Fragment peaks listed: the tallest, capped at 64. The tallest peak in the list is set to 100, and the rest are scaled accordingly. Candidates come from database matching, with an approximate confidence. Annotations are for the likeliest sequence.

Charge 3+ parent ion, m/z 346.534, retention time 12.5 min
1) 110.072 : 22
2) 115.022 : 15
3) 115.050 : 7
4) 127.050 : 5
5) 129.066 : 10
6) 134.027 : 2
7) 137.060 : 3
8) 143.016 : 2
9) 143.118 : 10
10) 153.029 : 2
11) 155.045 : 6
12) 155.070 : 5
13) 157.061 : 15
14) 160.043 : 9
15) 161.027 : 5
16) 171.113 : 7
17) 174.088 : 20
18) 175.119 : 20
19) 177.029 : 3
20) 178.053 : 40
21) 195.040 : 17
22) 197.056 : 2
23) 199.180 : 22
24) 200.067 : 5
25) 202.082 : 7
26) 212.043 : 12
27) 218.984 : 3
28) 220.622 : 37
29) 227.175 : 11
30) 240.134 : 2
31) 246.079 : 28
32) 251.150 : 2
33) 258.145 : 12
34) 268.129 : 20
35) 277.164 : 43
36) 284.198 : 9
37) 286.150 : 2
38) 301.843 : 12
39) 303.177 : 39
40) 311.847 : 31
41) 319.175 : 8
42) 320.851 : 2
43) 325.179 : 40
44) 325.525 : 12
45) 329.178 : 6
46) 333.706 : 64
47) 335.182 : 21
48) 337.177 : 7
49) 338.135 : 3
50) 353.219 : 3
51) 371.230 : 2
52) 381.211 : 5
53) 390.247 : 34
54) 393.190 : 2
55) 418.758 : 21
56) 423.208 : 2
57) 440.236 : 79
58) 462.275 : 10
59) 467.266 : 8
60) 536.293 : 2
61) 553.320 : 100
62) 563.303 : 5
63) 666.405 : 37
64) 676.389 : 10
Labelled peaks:
- 175.119: y1
- 303.177: y2
- 440.236: y3
- 220.622: y3++
- 553.320: y4
- 277.164: y4++
- 666.405: y5
- 333.706: y5++
- 390.247: y6++
- 418.758: y7++
- 462.275: y8++
- 202.082: b2
- 286.150: y2-NH3
- 423.208: y3-NH3
- 536.293: y4-NH3
- 467.266: b5-H2O
- 174.088: a2
- 143.118: GL-CO internal
- 171.113: GL internal
- 199.180: LI-CO internal
- 227.175: LI internal
- 240.134: SGL-H2O internal
- 251.150: LH internal
- 258.145: SGL internal
- 284.198: GLI internal
- 371.230: SGLI internal
- 110.072: imm. H
Leading candidate: NSGLILHQR - 99%
Mods: none | Calculated mass: 1036.5778 Da | Matched intensity: 62% | Backbone bonds with an ion: 8 of 8 | Protein match: Zinc finger protein 304 (ZNF304, Q9HCX3) | Location: 599-607 | Precursor neutral mass: 1036.580 Da

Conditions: Organism: Homo sapiens. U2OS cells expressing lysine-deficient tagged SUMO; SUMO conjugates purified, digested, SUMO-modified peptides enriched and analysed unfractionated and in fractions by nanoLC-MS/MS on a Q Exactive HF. Conditions of this sample: strain: U2OS; material: cells; method: Q Exactive HF; fraction: F5. Proteins were subjected to digestion with trypsin. The technique used to fragment the peptides was HCD.